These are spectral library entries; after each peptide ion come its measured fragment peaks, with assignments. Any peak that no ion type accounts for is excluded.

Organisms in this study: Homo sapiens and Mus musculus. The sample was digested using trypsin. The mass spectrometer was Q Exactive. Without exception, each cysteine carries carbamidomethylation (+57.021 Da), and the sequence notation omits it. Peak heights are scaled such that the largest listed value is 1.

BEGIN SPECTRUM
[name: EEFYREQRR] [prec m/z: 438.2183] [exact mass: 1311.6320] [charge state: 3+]
mz	Abundance	assignment
102.05	0.15	a1
112.09	0.08	immonium R-NH3
120.08	0.18	immonium F
136.08	0.13	immonium Y
157.11	0.02	y1-H2O
175.12	0.21	y1
221.63	0.02	y3-NH3²⁺
230.14	0.28	y3²⁺
231.10	0.10	a2
241.08	0.06	b2-H2O
259.09	0.04	b2
352.19	0.11	y7³⁺
364.20	0.07	y5-NH3²⁺
395.20	0.08	y8³⁺
432.21	1.00	precursor-H2O³⁺
445.73	0.19	y6-NH3²⁺
454.24	0.05	y6²⁺
519.27	0.20	y7-NH3²⁺
527.78	0.17	y7²⁺
569.76	0.05	b8²⁺
577.27	0.02	int. YREQ
583.79	0.07	y8-NH3²⁺
592.30	0.07	y8²⁺
826.36	0.03	a6
854.36	0.05	b6
END SPECTRUM
Estimated confidence: probable